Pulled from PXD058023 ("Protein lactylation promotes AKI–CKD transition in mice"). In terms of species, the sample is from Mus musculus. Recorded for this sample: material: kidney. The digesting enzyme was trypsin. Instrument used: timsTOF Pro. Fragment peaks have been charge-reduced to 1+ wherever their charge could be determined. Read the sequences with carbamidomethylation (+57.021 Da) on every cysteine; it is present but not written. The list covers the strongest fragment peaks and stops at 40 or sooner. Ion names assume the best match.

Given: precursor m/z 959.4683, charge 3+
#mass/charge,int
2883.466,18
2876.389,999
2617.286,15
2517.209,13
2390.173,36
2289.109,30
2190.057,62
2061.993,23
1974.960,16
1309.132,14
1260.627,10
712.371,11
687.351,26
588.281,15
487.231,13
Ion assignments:
2876.389,precursor
2190.057,y20
2390.173,y22
2289.109,y21
687.351,b6
588.281,b5
2617.286,y24
1309.132,y24^2+
487.231,b4
2517.209,b23
Top candidate: VCVQTVESGAM[+15.9949]TK[+86.0368]DLAGCIHGLSNVK
Probability correct: 30%
Neutral mass: 2875.383 Da